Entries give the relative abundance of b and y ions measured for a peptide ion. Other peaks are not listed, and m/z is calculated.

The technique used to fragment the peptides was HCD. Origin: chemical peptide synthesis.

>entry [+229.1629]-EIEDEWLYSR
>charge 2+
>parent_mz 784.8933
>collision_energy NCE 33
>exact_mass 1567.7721
(175.119 62) "y1"
(262.151 12) "y2"
(359.213 88) "b1"
(425.214 12) "y3"
(472.297 25) "b2"
(601.339 25) "b3"
(716.366 100) "b4"
(724.378 50) "y5"
(845.409 75) "b5"
(853.420 88) "y6"
(968.447 12) "y7"
(1031.488 38) "b6"
(1097.490 12) "y8"
(1144.572 25) "b7"
(1210.574 25) "y9"

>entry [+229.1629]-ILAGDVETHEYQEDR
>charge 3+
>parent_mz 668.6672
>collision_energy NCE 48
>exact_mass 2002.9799
(175.119 64) "y1"
(274.127 1) "y4++"
(290.146 27) "y2"
(343.254 72) "b1"
(419.188 5) "y3"
(456.338 52) "b2"
(488.710 2) "y7++"
(527.375 25) "b3"
(547.247 6) "y4"
(584.397 16) "b4"
(699.424 100) "b5"
(710.310 20) "y5"
(798.492 10) "b6"
(839.353 14) "y6"
(927.535 7) "b7"
(976.412 4) "y7"
(1028.583 2) "b8"
(1077.460 2) "y8"

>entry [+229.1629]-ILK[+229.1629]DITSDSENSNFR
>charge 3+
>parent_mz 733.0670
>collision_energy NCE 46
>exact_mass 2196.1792
(175.119 100) "y1"
(322.187 23) "y2"
(343.254 86) "b1"
(407.302 9) "b3++"
(436.230 10) "y3"
(456.338 25) "b2"
(464.815 75) "b4++"
(521.357 7) "b5++"
(523.262 10) "y4"
(571.881 6) "b6++"
(615.397 3) "b7++"
(637.305 15) "y5"
(672.911 14) "b8++"
(766.348 2) "y6"
(853.380 29) "y7"
(928.623 3) "b4"
(968.407 2) "y8"
(1055.439 3) "y9"
(1156.487 3) "y10"
(1269.571 3) "y11"

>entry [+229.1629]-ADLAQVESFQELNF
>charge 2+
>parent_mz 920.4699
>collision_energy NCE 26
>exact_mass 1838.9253
(280.129 42) "y2"
(393.213 16) "y3"
(416.234 11) "b2"
(529.318 16) "b3"
(600.355 26) "b4"
(650.314 5) "y5"
(728.414 84) "b5"
(827.482 84) "b6"
(956.525 100) "b7"
(1043.557 47) "b8"
(1190.625 37) "b9"
(1318.684 16) "b10"
(1447.727 11) "b11"
(1560.811 5) "b12"

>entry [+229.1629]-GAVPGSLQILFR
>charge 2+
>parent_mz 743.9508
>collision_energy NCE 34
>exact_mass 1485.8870
(175.119 25) "y1"
(358.229 50) "b2"
(457.297 100) "b3"
(939.546 12) "b8"
(1030.604 62) "y9"

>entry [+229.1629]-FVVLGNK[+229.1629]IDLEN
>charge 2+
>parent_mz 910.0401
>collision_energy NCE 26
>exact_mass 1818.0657
(377.239 18) "b1"
(476.307 22) "b2"
(575.375 26) "b3"
(608.895 9) "b7++"
(665.437 22) "b8++"
(688.460 25) "b4"
(722.950 100) "b9++"
(745.481 4) "b5"
(779.492 26) "b10++"
(844.013 62) "b11++"
(1131.621 12) "y8"
(1244.705 5) "y9"
(1343.773 4) "y10"
(1442.842 5) "y11"